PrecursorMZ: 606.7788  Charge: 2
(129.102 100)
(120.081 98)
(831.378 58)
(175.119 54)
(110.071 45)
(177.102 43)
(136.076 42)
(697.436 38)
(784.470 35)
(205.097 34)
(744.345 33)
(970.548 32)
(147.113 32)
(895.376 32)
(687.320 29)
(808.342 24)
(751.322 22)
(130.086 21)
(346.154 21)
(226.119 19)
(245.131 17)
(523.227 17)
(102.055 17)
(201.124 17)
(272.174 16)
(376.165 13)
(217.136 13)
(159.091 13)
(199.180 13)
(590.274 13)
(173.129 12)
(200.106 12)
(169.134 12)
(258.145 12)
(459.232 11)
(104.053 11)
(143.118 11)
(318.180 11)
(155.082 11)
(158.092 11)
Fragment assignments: 104.05 [Imm-M] | 120.08 [Imm-F] | 158.09 [y1-NH3+] | 175.12 [y1+] | 177.10 [a2+] | 205.10 [b2+] | 258.15 [internal LSG] | 318.18 [b3+] | 376.17 [y7++] | 459.23 [y5-CH4SO+] | 523.23 [y5+] | 590.27 [y6-CH4SO+] | 687.32 [y7-CH4SO+] | 744.35 [y8-CH4SO+] | 751.32 [y7+] | 808.34 [y8+] | 831.38 [y9-CH4SO+] | 895.38 [y9+]
Best hit: GFLSGPMGSGM[Oxidation]R
Confidence: 85%
Other contenders: GFLSGPM[Oxidation]GSGMR [15%]
Modifications: oxidation on M11
Calculated mass: 1211.5427 Da
Precursor error: +0.3 ppm
Matched intensity: 49%
Bond coverage: 6 of 11
From protein: Myelin expression factor 2 (MYEF2, Q9P2K5)

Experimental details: Organism(s): Homo sapiens. Sample conditions: strain: VCaP; material: prostate cancer cell line. The proteins were cleaved with trypsin. Tandem mass spectra were obtained on Q Exactive Plus by means of HCD fragmentation.